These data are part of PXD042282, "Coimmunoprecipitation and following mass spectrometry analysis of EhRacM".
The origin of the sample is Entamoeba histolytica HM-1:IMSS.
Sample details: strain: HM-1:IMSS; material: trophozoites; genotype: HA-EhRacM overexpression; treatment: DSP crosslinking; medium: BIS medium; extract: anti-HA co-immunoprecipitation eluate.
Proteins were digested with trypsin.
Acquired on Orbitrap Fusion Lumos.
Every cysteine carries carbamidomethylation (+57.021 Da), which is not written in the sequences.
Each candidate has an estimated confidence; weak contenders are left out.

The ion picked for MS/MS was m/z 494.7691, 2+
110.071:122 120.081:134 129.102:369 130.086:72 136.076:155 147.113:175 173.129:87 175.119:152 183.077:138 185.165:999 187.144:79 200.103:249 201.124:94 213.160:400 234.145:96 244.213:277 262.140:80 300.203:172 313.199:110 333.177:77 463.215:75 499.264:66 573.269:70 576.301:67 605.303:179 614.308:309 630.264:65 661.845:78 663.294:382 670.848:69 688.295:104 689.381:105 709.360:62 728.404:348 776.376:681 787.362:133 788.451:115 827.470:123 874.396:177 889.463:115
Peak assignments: 147.11 -> y1 +K, 262.14 -> y2 +D, 333.18 -> y3 +A, 663.29 -> y6 +SNE, 776.38 -> y7 +I, 889.46 -> y8 +L, 213.16 -> b2 +VL, 129.10 -> y1-18, 130.09 -> y1-17, 185.17 -> a2, 173.13 -> int IS-28, 201.12 -> int IS
Assignment: VLISNEADK
Estimated confidence: secure
PTMs: none
Calculated mass: 987.5237 Da
Share of listed intensity explained: 48%
Bond coverage: 6 of 8
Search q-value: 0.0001
Taxon: Entamoeba histolytica
Looks chimeric with: AQVILNDSK [z=2] - 200.10 -> b2, 234.15 -> y2, 463.22 -> y4, 576.30 -> y5, 689.38 -> y6, 788.45 -> y7